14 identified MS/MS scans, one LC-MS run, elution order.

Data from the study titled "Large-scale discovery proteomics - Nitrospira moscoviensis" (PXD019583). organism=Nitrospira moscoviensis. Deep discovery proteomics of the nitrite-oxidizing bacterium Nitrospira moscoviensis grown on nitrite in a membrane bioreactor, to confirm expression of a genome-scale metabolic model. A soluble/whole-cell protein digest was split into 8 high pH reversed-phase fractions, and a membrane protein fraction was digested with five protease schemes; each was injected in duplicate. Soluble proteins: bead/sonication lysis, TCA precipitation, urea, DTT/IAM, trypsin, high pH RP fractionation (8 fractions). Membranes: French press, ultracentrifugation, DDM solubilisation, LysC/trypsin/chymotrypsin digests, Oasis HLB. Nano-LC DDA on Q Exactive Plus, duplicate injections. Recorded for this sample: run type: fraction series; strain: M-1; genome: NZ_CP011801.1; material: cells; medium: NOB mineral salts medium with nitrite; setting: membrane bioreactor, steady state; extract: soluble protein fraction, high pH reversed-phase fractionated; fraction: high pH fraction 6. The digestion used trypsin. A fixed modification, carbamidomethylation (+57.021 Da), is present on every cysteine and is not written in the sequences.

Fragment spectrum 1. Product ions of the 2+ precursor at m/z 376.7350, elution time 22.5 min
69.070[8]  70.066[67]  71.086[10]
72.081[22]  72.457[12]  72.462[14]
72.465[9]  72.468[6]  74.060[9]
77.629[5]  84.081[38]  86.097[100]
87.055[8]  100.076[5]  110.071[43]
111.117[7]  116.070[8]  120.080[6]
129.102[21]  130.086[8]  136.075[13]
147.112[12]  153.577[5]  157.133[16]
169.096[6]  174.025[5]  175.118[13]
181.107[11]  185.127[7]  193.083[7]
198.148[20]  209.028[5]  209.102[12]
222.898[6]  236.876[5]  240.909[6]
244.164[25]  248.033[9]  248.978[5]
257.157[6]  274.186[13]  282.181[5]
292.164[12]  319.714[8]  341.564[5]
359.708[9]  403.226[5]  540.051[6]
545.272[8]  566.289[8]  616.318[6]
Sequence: AIPGIGPK (90%)
Chemical formula: C35H61N9O9; Error: -5.0 ppm; Bond coverage: 4 of 7; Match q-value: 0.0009; Taxon: Nitrospira moscoviensis; Order taken from the database: A1-I2, G4-G6
Peak assignments: P immonium (70.066); K-NH3 immonium (84.081); L/I immonium (86.097); y1-H2O (129.102); y1-NH3 (130.086); y1 (147.112); a2 (157.133); b2 (185.127); y2 (244.164); b3 (282.181)

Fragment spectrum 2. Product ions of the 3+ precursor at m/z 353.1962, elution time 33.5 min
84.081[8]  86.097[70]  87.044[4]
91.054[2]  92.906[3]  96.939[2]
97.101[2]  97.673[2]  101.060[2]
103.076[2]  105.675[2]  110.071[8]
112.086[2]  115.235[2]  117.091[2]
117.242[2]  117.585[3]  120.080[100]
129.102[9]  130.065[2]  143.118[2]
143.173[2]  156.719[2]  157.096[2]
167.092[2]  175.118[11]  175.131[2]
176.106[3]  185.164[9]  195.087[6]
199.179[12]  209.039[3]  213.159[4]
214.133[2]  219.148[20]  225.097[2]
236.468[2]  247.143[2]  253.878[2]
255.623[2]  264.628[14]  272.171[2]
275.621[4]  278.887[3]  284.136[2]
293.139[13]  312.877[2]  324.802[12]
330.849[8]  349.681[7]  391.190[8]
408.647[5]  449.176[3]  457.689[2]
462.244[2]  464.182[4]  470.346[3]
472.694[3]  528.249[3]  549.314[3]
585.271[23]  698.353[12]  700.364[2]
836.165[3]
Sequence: FVILGHSER (99%)
Chemical formula: C48H76N14O13; Error: -4.6 ppm; Bond coverage: 6 of 8; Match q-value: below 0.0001; Taxon: Nitrospira moscoviensis; Order taken from the database: F1-V2, S7-E8
Peak assignments: L/I immonium (86.097); H immonium (110.071); R-NH3 immonium (112.086); F immonium (120.080); int. GH-CO (167.092); y1 (175.118); int. VI-CO (185.164); int. GH (195.087); int. VI (213.159); a2 (219.148); int. HS (225.097); b2 (247.143); y4-H2O²⁺ (255.623); y4²⁺ (264.628); y5-H2O²⁺ (284.136); y5²⁺ (293.139); y6²⁺ (349.681); y3 (391.190); y4 (528.249); y5 (585.271); y6 (698.353)

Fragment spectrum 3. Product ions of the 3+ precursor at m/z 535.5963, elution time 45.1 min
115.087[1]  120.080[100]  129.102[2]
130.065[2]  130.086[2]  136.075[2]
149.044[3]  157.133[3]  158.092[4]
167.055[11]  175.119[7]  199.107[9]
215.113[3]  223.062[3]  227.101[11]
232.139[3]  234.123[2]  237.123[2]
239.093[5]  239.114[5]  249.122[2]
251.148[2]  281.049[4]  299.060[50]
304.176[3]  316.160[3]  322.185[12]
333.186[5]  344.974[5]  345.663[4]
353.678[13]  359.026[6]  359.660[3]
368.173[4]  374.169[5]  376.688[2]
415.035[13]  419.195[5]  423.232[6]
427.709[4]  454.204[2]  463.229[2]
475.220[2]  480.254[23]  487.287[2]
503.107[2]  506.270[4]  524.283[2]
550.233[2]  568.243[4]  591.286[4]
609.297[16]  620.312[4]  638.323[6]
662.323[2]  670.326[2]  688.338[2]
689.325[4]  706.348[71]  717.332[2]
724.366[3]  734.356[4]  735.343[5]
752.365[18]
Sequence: ALHTTNNFPEFTGR (99%)
Chemical formula: C71H105N21O22; Error: -4.5 ppm; Bond coverage: 11 of 13; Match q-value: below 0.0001; Taxon: Nitrospira moscoviensis; Order taken from the database: A1-H3
Peak assignments: F immonium (120.080); a2 (157.133); y1-NH3 (158.092); y1 (175.119); int. PE-CO (199.107); y2-NH3 (215.113); int. PE (227.101); y2 (232.139); int. HT (239.114); int. FT (249.122); int. LH (251.148); b3-H2O (304.176); y3-NH3 (316.160); b3 (322.185); y3 (333.186); y6²⁺ (353.678); b7-NH3²⁺ (368.173); int. FPE (374.169); b7²⁺ (376.688); b4 (423.232); int. HTTN (454.204); y4-NH3 (463.229); y4 (480.254); b5-H2O (506.270); b5 (524.283); y5-H2O (591.286); y5 (609.297); b6-H2O (620.312); b6 (638.323); y6-H2O (688.338); y6-NH3 (689.325); y6 (706.348); a7 (724.366); b7-H2O (734.356); b7-NH3 (735.343); b7 (752.365)

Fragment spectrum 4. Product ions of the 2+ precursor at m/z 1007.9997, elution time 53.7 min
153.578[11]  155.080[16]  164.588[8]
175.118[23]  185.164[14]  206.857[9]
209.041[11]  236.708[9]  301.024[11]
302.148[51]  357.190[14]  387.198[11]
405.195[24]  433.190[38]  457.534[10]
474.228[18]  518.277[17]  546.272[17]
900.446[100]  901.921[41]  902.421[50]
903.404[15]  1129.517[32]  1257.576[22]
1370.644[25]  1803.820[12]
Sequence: VIPGFMIQGGDPNSKSPDR (90%)
Chemical formula: C87H139N25O28S; Error: -4.6 ppm; Bond coverage: 8 of 18; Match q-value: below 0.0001; Taxon: Nitrospira moscoviensis; Order taken from the database: V1-I2, P3-M6, G9-D11, P12-K15, P17-D18
Peak assignments: int. PG (155.080); y1 (175.118); a2 (185.164); int. PGF (302.148); y3 (387.198); int. PGFM (433.190); y4 (474.228); int. PGFMI (546.272); y8 (900.446); y17²⁺ (901.921); y17²⁺ 13C (902.421); y11 (1129.517); y12 (1257.576); y13 (1370.644)

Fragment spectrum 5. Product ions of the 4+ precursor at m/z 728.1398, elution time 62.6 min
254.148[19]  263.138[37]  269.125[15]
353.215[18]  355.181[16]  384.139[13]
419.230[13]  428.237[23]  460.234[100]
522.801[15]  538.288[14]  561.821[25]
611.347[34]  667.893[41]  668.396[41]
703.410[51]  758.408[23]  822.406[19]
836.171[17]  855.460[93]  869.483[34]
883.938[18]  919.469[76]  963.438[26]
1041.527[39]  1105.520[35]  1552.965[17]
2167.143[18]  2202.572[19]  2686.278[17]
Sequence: GRLVEKGEPVGVIAAQSIGEPGTQLTM(ox)R (90%)
Chemical formula: C124H213N37O41S; Error: -4.8 ppm; Bond coverage: 8 of 27; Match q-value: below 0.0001; Taxon: Nitrospira moscoviensis; Order taken from the database: G1-E8, P9-G11, A15-I18, G19-E20, G22-R28
Peak assignments: int. PVG (254.148); int. PVGV (353.215); y8-CH4SO²⁺ (428.237); y8²⁺ (460.234); b5-NH3 (538.288); b11²⁺ (561.821); b12²⁺ (611.347); b13²⁺ (667.893); b13²⁺ 13C (668.396); b14²⁺ (703.410); y7 (822.406); b8 (869.483); y8 (919.469); y10-CH4SO (1041.527); y10 (1105.520)

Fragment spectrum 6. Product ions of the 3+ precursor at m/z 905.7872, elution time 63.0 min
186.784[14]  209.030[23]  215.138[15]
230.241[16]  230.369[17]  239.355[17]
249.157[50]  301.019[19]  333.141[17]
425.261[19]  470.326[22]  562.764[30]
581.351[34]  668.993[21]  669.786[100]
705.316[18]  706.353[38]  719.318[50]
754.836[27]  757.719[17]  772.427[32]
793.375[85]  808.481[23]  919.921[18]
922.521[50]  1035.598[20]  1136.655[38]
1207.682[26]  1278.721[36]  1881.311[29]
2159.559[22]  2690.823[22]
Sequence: IYQDAHGETHADVAATLNNLGVLHR (90%)
Chemical formula: C117H183N37O38; Error: -4.7 ppm; Bond coverage: 9 of 24; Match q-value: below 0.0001; Taxon: Nitrospira moscoviensis; Order taken from the database: I1-D12, N19-L20, G21-V22, L23-R25
Peak assignments: int. TL (215.138); a2 (249.157); y3 (425.261); y5 (581.351); b12²⁺ (669.786); b13²⁺ (719.318); b14²⁺ (754.836); y7 (808.481); y8 (922.521); y9 (1035.598); y10 (1136.655); y11 (1207.682); y12 (1278.721)

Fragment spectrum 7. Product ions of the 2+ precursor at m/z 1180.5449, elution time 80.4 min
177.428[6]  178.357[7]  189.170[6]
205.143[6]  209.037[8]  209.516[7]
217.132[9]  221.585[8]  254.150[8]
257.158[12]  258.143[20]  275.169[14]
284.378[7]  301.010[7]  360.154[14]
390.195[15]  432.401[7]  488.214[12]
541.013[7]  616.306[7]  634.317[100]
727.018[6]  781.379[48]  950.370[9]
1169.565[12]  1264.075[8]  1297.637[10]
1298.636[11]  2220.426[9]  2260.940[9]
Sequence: GTICNM(ox)GAELGATTSVFPFDQK (90%)
Chemical formula: C101H158N26O35S2; Error: -3.0 ppm; Bond coverage: 7 of 21; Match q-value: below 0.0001; Taxon: Nitrospira moscoviensis; Order taken from the database: G1-E9, G11-A12, T13-V16, P18-F19, Q21-K22
Peak assignments: b3-H2O (254.150); y2-H2O (257.158); y2-NH3 (258.143); y2 (275.169); int. PFD (360.154); y3 (390.195); y5-H2O (616.306); y5 (634.317); y6 (781.379); b9 (950.370); y10 (1169.565); y12 (1297.637); y12 13C (1298.636)

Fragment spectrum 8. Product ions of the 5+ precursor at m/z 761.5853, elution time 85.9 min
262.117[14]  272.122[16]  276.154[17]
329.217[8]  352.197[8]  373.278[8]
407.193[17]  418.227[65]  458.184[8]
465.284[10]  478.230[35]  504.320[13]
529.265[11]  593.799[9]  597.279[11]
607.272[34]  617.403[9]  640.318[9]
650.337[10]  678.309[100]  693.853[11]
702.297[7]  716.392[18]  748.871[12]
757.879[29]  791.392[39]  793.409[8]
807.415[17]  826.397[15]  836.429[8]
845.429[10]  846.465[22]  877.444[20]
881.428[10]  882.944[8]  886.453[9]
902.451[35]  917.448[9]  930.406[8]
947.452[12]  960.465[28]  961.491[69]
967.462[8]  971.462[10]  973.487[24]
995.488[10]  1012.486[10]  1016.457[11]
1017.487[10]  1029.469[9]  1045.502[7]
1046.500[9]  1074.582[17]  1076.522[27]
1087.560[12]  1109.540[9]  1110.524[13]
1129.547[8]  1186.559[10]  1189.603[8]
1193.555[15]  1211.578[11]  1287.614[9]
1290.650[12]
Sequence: LSKPCQNKTEISQVGTISANNDKTIGDLIAEAMEK (98%)
Chemical formula: C159H271N45O58S2; Error: -4.7 ppm; Bond coverage: 18 of 34; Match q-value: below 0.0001; Taxon: Nitrospira moscoviensis; Order taken from the database: L1-K3, P4-E10, G15-T16, S18-A19, N20-K23, G26-L28, E34-K35
Peak assignments: int. AEA (272.122); y2 (276.154); b3 (329.217); y3 (407.193); y4 (478.230); b10²⁺ (593.799); y5 (607.272); b11²⁺ (650.337); y6 (678.309); b12²⁺ (693.853); b13-H2O²⁺ (748.871); b13²⁺ (757.879); y7 (791.392); b14²⁺ (807.415); b16-H2O²⁺ (877.444); y16²⁺ (881.428); b16²⁺ (886.453); y18²⁺ (960.465); y10 (1076.522); y11 (1189.603); y12 (1290.650)

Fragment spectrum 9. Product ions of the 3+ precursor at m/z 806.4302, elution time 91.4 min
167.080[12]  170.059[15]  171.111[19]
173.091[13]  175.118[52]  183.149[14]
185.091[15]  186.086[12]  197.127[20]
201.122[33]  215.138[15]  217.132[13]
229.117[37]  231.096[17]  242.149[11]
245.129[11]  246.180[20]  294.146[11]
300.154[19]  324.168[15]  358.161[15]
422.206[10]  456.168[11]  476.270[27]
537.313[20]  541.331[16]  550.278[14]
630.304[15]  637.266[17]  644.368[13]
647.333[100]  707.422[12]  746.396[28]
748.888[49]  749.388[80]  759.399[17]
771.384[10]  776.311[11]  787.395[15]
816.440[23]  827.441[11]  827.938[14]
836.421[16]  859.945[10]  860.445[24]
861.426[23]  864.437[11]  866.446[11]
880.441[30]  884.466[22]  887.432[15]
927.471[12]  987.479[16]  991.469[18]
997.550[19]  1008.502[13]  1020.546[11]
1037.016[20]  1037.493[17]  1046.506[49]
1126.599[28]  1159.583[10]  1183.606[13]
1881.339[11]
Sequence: LDEVKDALLEIGIQGM(ox)TVTEVK (90%)
Chemical formula: C105H181N25O37S; Error: -3.4 ppm; Bond coverage: 10 of 21; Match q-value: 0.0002; Taxon: Nitrospira moscoviensis; Order taken from the database: L1-D2, V4-A7, I11-I13, G15-V18, T19-E20, V21-K22
Peak assignments: a2 (201.122); b2 (229.117); y2 (246.180); int. DAL (300.154); b3 (358.161); y4 (476.270); b7 (771.384); y8-CH4SO (816.440); y8 (880.441); b8 (884.466); y9-NH3 (991.469); b9 (997.550); y9 (1008.502); b10 (1126.599)

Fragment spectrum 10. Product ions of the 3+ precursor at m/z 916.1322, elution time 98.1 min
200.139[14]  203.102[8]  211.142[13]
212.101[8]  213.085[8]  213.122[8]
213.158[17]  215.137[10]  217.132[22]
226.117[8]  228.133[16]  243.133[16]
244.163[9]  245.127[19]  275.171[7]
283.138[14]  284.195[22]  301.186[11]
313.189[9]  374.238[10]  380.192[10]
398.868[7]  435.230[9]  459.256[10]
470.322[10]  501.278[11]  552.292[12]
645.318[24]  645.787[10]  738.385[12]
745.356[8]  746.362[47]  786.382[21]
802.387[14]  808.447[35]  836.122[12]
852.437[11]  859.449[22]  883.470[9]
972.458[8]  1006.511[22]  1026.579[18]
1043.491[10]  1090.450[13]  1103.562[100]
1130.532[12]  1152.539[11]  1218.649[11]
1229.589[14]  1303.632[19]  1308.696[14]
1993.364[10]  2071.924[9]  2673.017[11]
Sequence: AKIELSSSQETEINLPFITADASGPK (90%)
Chemical formula: C120H196N30O43; Error: -11.8 ppm; Bond coverage: 10 of 25; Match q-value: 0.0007; Taxon: Nitrospira moscoviensis; Order taken from the database: A1-K2, I3-E12, I13-L15, A20-D21, A22-S23, P25-K26
Peak assignments: b2 (200.139); b4-NH3²⁺ (213.122); y2 (244.163); y3 (301.186); y5 (459.256); y11²⁺ (552.292); y7 (645.318); y8 (746.362); y9 (859.449); y10 (1006.511); y11 (1103.562); b12 (1303.632)

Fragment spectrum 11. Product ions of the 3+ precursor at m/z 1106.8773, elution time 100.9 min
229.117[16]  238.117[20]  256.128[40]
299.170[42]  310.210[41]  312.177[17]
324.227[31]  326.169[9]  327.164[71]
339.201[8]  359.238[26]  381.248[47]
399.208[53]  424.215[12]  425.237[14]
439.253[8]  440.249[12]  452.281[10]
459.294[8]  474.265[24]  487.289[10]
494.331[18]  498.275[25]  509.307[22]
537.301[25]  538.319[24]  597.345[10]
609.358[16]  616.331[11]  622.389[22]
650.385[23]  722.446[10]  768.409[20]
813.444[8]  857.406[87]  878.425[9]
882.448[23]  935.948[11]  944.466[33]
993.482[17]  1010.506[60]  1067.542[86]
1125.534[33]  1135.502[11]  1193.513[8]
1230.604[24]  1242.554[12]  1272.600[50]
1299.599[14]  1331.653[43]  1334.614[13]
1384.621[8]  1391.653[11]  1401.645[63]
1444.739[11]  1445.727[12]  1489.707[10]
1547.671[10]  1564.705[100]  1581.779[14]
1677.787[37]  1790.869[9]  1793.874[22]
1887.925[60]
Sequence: LDIPVIAIVDSNCDPDHITYPIPGNDDAIR (99%)
Chemical formula: C145H228N38O49S; Error: -4.1 ppm; Bond coverage: 15 of 29; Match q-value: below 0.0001; Taxon: Nitrospira moscoviensis; Order taken from the database: L1-D2, I3-P4, V9-D10, S11-D14, P15-H17, P21-I22, P23-D26, A28-R30
Peak assignments: b2 (229.117); int. IPV (310.210); int. DIP (326.169); y3 (359.238); int. PVIA (381.248); int. DIPV (425.237); b4 (439.253); y4 (474.265); int. PVIAI (494.331); b5 (538.319); b7 (722.446); y8 (857.406); y10 (1067.542); y20²⁺ (1135.502); y11 (1230.604); y22²⁺ (1242.554); y12 (1331.653); y24²⁺ (1334.614); y13 (1444.739); y16 (1793.874)

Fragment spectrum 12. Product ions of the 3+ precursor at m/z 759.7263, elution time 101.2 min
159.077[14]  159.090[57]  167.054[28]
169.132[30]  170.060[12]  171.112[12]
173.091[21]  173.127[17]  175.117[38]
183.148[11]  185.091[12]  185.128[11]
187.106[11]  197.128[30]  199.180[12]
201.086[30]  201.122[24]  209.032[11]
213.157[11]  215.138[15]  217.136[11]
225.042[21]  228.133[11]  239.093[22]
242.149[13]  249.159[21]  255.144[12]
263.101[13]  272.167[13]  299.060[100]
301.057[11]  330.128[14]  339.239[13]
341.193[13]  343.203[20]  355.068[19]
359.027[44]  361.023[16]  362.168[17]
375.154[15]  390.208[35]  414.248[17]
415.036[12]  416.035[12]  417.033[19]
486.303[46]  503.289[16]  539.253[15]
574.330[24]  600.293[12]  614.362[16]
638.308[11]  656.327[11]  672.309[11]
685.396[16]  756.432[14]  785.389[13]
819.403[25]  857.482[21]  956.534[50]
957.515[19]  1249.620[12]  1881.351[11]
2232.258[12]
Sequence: AEELTTLSIAYEPVWAIGTGR (90%)
Chemical formula: C103H161N25O33; Error: -5.2 ppm; Bond coverage: 7 of 20; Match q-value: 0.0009; Taxon: Nitrospira moscoviensis; Order taken from the database: A1-E2, L4-E12, P13-W15, G18-G20
Peak assignments: W immonium (159.090); a2 (173.091); y1 (175.117); b2 (201.086); int. AIG (242.149); b3 (330.128); y4 (390.208); y5 (503.289); y6 (574.330); y9 (956.534)

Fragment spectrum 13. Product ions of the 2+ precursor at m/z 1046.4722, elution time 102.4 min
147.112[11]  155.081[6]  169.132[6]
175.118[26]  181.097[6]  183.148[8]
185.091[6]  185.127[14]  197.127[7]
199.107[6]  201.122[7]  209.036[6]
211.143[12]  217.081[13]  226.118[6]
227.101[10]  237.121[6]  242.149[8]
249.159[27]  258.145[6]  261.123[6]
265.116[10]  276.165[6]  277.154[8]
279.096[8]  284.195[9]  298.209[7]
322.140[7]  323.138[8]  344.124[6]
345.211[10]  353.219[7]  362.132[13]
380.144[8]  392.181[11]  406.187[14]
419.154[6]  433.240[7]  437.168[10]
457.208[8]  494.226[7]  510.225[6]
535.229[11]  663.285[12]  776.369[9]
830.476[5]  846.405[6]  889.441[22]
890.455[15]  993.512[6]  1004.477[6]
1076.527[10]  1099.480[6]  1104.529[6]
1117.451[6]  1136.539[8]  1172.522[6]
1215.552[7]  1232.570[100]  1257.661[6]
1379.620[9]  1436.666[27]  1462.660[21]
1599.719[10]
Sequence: LYDTYGFPMDLIQEACR (99%)
Chemical formula: C93H138N22O29S2; Error: -6.8 ppm; Bond coverage: 13 of 16; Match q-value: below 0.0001; Taxon: Nitrospira moscoviensis; Order taken from the database: L1-Y2, P8-M9, A15-C16
Peak assignments: y1 (175.118); int. DT (217.081); int. TY-CO (237.121); int. IQ (242.149); a2 (249.159); int. TY (265.116); b2 (277.154); int. YD (279.096); int. TYG (322.140); int. PMD (344.124); int. YDT-H2O (362.132); int. YDT (380.144); b3 (392.181); y3 (406.187); int. PMDL (457.208); y8-NH3²⁺ (494.226); y4 (535.229); y5 (663.285); y6 (776.369); y7 (889.441); y8 (1004.477); y10-NH3 (1215.552); y10 (1232.570); y11 (1379.620); y12 (1436.666); y13 (1599.719)

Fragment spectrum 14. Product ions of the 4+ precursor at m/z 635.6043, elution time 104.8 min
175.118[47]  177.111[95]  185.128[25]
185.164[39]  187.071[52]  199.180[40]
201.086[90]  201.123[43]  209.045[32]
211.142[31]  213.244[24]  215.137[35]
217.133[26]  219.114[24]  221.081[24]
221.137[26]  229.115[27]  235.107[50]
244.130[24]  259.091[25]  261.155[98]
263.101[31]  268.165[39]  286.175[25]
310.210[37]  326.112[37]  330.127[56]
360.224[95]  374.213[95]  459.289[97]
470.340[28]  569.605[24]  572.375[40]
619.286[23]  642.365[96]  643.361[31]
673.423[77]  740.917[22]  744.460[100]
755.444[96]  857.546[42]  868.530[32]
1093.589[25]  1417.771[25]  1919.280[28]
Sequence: M(ox)GKPLVIIAEEVEGEALATLVVNK (90%)
Chemical formula: C113H195N27O36S; Error: -3.8 ppm; Bond coverage: 10 of 23; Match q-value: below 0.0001; Taxon: Nitrospira moscoviensis; Order taken from the database: M1-V6, A9-A16, N23-K24
Peak assignments: y2-NH3 (244.130); y2 (261.155); int. LAT-H2O (268.165); int. LAT (286.175); int. PLV (310.210); int. AEE (330.127); y3 (360.224); y4 (459.289); y5 (572.375); b6 (642.365); y6 (673.423); y7 (744.460); b7 (755.444); y8 (857.546); b8 (868.530)